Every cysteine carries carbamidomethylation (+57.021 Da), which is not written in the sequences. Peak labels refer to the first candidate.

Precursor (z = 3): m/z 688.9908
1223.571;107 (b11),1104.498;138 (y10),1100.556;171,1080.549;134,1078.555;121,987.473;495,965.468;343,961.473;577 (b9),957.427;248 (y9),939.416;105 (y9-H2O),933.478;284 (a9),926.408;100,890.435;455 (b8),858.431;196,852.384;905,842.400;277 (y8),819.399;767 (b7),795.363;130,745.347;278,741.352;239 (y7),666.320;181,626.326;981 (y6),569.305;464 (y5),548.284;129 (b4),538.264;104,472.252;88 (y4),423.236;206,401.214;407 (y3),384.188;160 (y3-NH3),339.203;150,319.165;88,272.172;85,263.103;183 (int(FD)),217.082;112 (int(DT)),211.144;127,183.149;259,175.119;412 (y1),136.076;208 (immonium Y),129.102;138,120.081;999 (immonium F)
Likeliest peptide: YRVEVGDAAFDTDGPAPER - high, 99%
Calculated monoisotopic mass: 2063.9548 Da | Precursor mass error: -2.1 ppm | Intensity explained: 64% | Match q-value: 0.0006 | Neutral mass: 2063.951 Da | Residues whose order the peaks leave open: Y1-E4, V5-D7, P17-E18

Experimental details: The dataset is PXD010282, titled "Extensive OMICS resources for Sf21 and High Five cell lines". The study covers Spodoptera frugiperda and Trichoplusia ni. Recorded for this sample: strain: Sf21; material: cells; extract: tryptic peptides, high pH reversed-phase prefractionated; method: MaxQuant Andromeda peak list, HCD FTMS. The proteins were cleaved with trypsin. Multiply charged fragments may be listed at their singly charged m/z, since the data were charge-deconvoluted.